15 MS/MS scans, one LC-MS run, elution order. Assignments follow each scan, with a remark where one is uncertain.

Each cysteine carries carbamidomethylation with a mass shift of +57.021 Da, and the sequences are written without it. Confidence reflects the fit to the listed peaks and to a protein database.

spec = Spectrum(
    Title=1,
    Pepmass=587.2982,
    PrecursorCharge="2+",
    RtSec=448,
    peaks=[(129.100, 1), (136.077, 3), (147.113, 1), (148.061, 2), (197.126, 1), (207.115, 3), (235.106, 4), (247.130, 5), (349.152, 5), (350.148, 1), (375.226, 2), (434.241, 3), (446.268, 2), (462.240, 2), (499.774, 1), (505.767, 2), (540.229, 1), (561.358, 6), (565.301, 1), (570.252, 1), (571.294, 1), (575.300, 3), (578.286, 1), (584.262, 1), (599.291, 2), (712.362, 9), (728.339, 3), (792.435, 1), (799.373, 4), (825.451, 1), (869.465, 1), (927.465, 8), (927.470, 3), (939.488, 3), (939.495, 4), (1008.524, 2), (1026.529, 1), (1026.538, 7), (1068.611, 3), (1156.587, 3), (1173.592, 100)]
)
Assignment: YANIHEAKVE (99%)
Theoretical neutral mass: 1172.5826 Da | Precursor error: -0.6 ppm | Share of listed intensity explained: 82%
What each peak is:
148.06	y1+ +E
247.13	y2+ +V
375.23	y3+ +K
446.27	y4+ +A
575.30	y5+ +E
712.36	y6+ +H
825.45	y7+ +I
939.49	y8+ +N
505.77	y9++ +A
235.11	b2+ +YA
349.15	b3+ +N
462.24	b4+ +I
599.29	b5+ +H
728.34	b6+ +E
799.37	b7+ +A
927.47	b8+ +K
1026.54	b9+ +V
1008.52	b9-H2O+
207.12	a2+
434.24	a4+
578.29	precursor-H2O++
1173.59	precursor+
136.08	imm(Y)

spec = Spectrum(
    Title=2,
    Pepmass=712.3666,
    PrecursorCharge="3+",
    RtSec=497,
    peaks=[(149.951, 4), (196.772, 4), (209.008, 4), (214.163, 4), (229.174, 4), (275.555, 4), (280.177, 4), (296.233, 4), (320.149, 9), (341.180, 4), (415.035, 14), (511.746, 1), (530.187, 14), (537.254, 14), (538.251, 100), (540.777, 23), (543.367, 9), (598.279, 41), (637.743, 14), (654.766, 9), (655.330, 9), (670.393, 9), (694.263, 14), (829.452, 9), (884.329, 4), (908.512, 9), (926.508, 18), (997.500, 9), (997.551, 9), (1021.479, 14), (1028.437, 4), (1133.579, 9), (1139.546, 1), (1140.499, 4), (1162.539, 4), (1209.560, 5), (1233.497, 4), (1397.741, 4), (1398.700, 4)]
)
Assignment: RDETHVVDSVAPSSSAPKPR (90%)
Theoretical neutral mass: 2134.0767 Da | Precursor error: +0.6 ppm | Share of listed intensity explained: 17%
What each peak is:
829.45	y8+
926.51	y9+ +P
997.55	y10+ +A
1397.74	y14+
320.15	b5++
908.51	y9-H2O+
1021.48	b9-H2O+

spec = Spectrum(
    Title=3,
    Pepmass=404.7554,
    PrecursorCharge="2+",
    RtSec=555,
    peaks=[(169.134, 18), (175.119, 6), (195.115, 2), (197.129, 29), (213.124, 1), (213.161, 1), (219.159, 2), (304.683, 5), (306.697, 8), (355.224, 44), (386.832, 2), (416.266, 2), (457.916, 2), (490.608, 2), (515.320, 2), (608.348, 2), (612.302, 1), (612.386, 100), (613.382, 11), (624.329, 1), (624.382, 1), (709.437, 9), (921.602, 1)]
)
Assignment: VPPVIQR (99%)
Theoretical neutral mass: 807.4967 Da | Precursor error: -0.5 ppm | Share of listed intensity explained: 86%
What each peak is:
175.12	y1+ +R
416.27	y3+ +IQ
612.39	y5+ +PV
306.70	y5++
709.44	y6+ +P
355.22	y6++
197.13	b2+ +VP
169.13	a2+
195.12	int(PP)
213.16	int(VI)

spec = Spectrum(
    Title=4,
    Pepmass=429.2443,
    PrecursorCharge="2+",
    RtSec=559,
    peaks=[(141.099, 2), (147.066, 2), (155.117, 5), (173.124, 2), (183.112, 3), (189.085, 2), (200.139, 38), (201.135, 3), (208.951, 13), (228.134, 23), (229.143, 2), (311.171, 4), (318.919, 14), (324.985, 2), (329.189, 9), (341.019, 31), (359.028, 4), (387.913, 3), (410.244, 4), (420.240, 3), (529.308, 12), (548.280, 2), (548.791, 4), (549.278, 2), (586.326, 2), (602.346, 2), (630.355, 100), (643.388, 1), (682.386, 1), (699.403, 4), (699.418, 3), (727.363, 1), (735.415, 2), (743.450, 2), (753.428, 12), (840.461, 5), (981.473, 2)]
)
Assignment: NITVTGPR (90%)
Theoretical neutral mass: 856.4767 Da | Precursor error: -3.1 ppm | Share of listed intensity explained: 61%
What each peak is:
329.19	y3+ +GPR
630.36	y6+ +TVT
743.45	y7+ +I
228.13	b2+ +NI
529.31	b5+ +TVT
586.33	b6+ +G
311.17	b3-H2O+
410.24	b4-H2O+
200.14	a2+
420.24	precursor-H2O++

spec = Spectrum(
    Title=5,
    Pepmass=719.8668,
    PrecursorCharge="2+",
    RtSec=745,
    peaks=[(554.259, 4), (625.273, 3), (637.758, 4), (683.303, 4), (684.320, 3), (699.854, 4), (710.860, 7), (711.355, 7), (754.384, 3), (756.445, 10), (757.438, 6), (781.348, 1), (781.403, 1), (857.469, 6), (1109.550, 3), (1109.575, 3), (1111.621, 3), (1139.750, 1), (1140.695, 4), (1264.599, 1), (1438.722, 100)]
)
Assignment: SLEDHTPSNLAVR (90%)
Theoretical neutral mass: 1437.7212 Da | Precursor error: -1.5 ppm | Share of listed intensity explained: 22%
What each peak is:
756.45	y7+
857.47	y8+ +T
1109.58	y10+ +DH
683.30	b6+
1264.60	b12+
710.86	precursor-H2O++
711.36	precursor-NH3++

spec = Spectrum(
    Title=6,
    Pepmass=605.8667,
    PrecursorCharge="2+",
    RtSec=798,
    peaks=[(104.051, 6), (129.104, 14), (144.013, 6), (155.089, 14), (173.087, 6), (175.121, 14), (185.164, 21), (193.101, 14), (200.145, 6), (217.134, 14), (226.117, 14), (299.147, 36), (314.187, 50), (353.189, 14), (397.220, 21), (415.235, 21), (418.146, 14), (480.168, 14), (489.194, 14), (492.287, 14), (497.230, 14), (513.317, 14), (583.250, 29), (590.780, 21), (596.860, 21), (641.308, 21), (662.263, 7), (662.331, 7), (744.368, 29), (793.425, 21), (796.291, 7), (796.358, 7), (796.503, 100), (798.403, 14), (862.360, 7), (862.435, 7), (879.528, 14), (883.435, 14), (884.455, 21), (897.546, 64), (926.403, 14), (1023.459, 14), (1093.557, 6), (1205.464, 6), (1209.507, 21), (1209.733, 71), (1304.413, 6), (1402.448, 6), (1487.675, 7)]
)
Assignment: ANKTPAQVLLR (90%)
Theoretical neutral mass: 1209.7194 Da | Precursor error: -0.4 ppm | Share of listed intensity explained: 37%
What each peak is:
175.12	y1+ +R
796.50	y7+
897.55	y8+ +T
513.32	y9++ +K
314.19	b3+ +ANK
415.24	b4+ +T
879.53	y8-H2O+
397.22	b4-H2O+
793.43	b8-NH3+
596.86	precursor-H2O++

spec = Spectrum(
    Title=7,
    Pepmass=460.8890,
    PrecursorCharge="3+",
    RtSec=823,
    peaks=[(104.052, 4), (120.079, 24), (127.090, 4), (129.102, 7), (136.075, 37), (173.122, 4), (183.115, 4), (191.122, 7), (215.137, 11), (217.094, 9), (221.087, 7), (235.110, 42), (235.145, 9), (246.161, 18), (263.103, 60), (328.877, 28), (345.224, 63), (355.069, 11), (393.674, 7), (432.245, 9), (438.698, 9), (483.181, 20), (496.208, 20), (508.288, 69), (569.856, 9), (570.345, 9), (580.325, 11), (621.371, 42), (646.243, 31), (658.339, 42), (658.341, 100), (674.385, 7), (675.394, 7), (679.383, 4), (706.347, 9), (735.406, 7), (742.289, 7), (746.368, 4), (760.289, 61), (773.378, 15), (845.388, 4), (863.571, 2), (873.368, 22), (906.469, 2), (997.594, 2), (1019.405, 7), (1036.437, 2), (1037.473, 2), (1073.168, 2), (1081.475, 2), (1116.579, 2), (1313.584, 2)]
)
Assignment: HTEDYNLYVAR (99%)
Theoretical neutral mass: 1379.6470 Da | Precursor error: -1.3 ppm | Share of listed intensity explained: 40%
What each peak is:
345.22	y3+ +VAR
508.29	y4+ +Y
621.37	y5+ +L
735.41	y6+ +N
483.18	b4+
646.24	b5+ +Y
760.29	b6+ +N
873.37	b7+ +L
1036.44	b8+ +Y
1019.41	b8-NH3+
136.08	imm(Y)

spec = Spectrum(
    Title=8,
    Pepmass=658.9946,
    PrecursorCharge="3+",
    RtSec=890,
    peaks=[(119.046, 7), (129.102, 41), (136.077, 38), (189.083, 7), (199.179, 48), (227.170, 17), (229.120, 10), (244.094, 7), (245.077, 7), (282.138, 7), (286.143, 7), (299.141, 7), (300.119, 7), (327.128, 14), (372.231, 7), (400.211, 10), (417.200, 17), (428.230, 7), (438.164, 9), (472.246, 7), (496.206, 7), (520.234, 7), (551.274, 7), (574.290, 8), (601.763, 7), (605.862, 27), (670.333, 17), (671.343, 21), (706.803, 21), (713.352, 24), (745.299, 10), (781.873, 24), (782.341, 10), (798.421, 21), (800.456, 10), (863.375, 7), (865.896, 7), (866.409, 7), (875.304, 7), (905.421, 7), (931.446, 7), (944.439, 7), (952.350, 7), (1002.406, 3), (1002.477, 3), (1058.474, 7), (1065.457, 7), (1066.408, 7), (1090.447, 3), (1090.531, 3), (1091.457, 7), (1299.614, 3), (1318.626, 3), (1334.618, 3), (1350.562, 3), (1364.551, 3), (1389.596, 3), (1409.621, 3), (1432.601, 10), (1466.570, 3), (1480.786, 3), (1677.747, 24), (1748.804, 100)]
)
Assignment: LIADGSASFREHCVDGIK (90%)
Theoretical neutral mass: 1973.9629 Da | Precursor error: -0.5 ppm | Share of listed intensity explained: 35%
What each peak is:
781.87	y14++
1677.75	y15+ +D
1748.80	y16+ +A
931.45	y17++ +I
574.29	b11++
129.10	y1-H2O+
865.90	y16-H2O++
199.18	a2+
244.09	int(ADG)

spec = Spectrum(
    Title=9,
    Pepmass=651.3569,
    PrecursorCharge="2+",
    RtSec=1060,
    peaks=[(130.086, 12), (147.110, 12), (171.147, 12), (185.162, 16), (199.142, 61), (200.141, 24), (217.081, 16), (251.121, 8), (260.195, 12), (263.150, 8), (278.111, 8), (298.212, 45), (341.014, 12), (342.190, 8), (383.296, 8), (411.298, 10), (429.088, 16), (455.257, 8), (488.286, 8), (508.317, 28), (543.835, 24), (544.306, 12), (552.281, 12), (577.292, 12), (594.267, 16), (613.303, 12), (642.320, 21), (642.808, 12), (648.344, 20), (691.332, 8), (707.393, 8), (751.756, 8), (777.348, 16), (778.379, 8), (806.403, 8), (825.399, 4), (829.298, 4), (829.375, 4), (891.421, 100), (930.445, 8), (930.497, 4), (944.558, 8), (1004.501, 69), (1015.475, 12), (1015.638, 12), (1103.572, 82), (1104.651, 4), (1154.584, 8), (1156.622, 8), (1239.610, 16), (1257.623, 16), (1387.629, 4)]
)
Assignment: VVVINEADSLSR (90%)
Theoretical neutral mass: 1300.6987 Da | Precursor error: +0.4 ppm | Share of listed intensity explained: 50%
What each peak is:
577.29	y5+
648.34	y6+ +A
891.42	y8+ +NE
1004.50	y9+ +I
1103.57	y10+ +V
552.28	y10++
199.14	b2+ +VV
298.21	b3+ +V
411.30	b4+ +I
508.32	b5-NH3+
171.15	a2+

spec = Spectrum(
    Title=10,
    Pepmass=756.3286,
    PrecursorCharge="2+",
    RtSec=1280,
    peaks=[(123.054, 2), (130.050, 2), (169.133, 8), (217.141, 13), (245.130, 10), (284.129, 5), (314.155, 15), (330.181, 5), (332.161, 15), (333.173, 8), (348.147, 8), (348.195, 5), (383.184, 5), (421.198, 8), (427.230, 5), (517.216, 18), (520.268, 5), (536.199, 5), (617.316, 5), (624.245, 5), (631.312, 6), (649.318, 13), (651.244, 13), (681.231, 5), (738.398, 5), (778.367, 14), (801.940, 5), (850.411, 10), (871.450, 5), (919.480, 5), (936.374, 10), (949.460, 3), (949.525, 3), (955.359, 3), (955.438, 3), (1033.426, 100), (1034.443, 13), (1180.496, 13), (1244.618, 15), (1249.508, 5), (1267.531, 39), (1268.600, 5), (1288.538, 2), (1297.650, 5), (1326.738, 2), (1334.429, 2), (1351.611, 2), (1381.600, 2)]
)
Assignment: LMSFPDAVDDCNK (90%)
Theoretical neutral mass: 1510.6432 Da | Precursor error: -0.4 ppm | Share of listed intensity explained: 52%
What each peak is:
651.24	y5+
936.37	y8+ +DAV
1033.43	y9+ +P
517.22	y9++
1180.50	y10+ +F
1267.53	y11+ +S
245.13	b2+ +LM
332.16	b3+ +S
1249.51	y11-H2O+
314.16	b3-H2O+

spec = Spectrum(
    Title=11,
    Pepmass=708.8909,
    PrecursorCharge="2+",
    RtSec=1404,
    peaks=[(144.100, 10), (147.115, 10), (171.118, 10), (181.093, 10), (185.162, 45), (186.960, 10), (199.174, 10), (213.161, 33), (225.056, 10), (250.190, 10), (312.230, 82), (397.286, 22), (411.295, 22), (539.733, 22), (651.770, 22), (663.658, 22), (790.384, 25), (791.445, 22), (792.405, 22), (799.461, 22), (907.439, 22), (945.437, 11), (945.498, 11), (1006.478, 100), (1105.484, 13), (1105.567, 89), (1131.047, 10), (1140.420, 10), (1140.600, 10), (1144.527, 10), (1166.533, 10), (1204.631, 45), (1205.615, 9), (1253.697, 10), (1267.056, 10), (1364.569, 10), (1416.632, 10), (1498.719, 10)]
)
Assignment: IVVVVDSWPSTSK (90%)
Theoretical neutral mass: 1415.7660 Da | Precursor error: +0.9 ppm | Share of listed intensity explained: 59%
What each peak is:
147.12	y1+ +K
792.41	y7+
907.44	y8+ +D
1006.48	y9+ +V
1105.57	y10+ +V
1204.63	y11+ +V
213.16	b2+ +IV
312.23	b3+ +V
411.30	b4+ +V
185.16	a2+
397.29	int(VVVV)

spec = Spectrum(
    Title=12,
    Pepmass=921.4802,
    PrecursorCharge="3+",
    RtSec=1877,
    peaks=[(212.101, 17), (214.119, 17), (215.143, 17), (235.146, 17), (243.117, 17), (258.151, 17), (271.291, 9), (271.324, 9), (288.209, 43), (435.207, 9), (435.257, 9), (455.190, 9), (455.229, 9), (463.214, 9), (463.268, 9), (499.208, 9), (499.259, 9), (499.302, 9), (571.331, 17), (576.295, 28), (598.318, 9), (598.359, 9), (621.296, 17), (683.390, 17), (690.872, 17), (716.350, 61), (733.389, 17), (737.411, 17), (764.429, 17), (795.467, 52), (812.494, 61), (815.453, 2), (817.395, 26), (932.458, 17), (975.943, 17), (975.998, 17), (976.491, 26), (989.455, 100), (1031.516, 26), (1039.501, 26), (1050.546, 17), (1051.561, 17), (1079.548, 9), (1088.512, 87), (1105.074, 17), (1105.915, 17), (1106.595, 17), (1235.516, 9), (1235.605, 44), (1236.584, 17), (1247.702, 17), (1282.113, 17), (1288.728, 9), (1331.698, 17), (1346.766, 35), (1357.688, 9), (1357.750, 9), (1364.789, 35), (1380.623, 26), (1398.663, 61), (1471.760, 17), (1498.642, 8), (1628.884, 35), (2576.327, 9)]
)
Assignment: DKITLQLPPASTVYFVGDTPESDIR (90%)
Theoretical neutral mass: 2761.4174 Da | Precursor error: +0.5 ppm | Share of listed intensity explained: 51%
What each peak is:
288.21	y2+ +IR
716.35	y6+
817.40	y7+ +T
989.46	y9+ +GD
1088.51	y10+ +V
1235.61	y11+ +F
1398.66	y12+ +Y
976.00	y18++
812.49	b7+
1364.79	b13+
764.43	b14++ +Y
1380.62	y12-H2O+
795.47	b7-NH3+
1247.70	b12-H2O+
1346.77	b13-H2O+
976.49	y18++ M+1

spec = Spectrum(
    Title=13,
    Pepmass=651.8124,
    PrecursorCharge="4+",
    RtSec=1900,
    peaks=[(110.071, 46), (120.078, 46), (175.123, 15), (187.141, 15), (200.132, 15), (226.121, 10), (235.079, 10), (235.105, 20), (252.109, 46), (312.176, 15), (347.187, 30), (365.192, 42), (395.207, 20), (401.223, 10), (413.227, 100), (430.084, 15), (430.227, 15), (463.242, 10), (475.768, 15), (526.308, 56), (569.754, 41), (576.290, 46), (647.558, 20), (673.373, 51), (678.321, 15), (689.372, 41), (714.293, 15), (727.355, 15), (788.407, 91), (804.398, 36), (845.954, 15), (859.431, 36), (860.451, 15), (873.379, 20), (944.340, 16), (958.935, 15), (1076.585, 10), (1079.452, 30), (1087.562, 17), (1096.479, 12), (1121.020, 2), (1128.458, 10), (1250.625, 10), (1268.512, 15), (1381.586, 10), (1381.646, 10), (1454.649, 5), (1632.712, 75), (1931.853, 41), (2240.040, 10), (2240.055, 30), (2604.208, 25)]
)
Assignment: HNLPGGIDDCKFYDLADFLTHR (99%)
Theoretical neutral mass: 2603.2227 Da | Precursor error: -0.8 ppm | Share of listed intensity explained: 69%
What each peak is:
312.18	y2+ +HR
413.23	y3+ +T
526.31	y4+ +L
673.37	y5+ +F
788.41	y6+ +D
859.43	y7+ +A
430.23	y7++
1087.56	y9+ +DL
1250.63	y10+ +Y
2240.04	y19+
252.11	b2+ +HN
365.19	b3+ +L
576.29	b6+ +PGG
689.37	b7+ +I
804.40	b8+ +D
1079.45	b10+ +DC
1632.71	b14+
1931.85	b17+ +LAD
235.08	b2-NH3+
347.19	b3-H2O+
647.56	precursor-NH3++++
2604.21	precursor+
110.07	imm(H)
120.08	imm(F)

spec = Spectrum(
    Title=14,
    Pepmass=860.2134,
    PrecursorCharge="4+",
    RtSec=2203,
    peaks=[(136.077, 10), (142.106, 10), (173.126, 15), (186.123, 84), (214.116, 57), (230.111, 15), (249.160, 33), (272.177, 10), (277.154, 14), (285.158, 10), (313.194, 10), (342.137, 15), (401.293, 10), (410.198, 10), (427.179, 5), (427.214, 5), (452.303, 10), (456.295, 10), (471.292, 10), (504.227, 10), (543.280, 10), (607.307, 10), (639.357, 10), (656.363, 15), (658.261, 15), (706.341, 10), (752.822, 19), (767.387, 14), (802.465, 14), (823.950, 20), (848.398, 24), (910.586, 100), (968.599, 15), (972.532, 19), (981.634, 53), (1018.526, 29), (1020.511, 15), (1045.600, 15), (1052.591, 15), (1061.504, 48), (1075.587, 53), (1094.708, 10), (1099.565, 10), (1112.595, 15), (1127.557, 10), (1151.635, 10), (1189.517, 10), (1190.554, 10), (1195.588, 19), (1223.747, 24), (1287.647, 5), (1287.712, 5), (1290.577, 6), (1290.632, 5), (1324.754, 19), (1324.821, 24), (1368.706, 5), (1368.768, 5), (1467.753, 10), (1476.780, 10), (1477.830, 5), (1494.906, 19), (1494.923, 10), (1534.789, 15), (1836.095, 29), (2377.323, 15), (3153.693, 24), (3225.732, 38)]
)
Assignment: NVADYDRINPEDTVDILGLTELAPGKNLILR (90%)
Theoretical neutral mass: 3436.8202 Da | Precursor error: +1.2 ppm | Share of listed intensity explained: 46%
What each peak is:
401.29	y3+ +ILR
910.59	y8+
981.63	y9+ +A
1094.71	y10+ +L
1223.75	y11+ +E
1324.82	y12+ +T
1494.91	y14+ +GL
1836.10	y17+ +DIL
2377.32	y22+
3153.69	y28+
1075.59	y29+++ +A
214.12	b2+ +NV
285.16	b3+ +A
1061.50	b9+
186.12	a2+
136.08	imm(Y)

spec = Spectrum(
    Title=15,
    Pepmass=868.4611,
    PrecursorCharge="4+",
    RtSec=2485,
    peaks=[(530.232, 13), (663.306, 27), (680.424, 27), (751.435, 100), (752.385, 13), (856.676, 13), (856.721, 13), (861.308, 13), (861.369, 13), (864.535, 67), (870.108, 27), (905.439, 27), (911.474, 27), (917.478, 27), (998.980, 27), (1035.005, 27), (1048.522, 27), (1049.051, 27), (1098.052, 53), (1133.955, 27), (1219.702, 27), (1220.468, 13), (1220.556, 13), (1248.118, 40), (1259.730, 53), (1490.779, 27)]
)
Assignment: APTPLRFDINNPDHFNFVVGGANLLASIYGLK (60%)
What each peak is:
751.44	y7+
864.54	y8+ +L
1219.70	y12+
1133.96	y31+++
998.98	b17++
1048.52	b18++ +V
1098.05	b19++ +V

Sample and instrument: Cells lysed, protein cleaned on 1D SDS-PAGE gel, trypsin digestion; nanoLC C18, 45 min gradient, TripleTOF 6600plus in SWATH mode, spectral library from gel slices. Sample conditions: organism: Schwanniomyces etchellsii; strain: CECT 11406; material: yeast cells. The protein sample was treated with trypsin for digestion. The spectra were recorded on TripleTOF 6600+.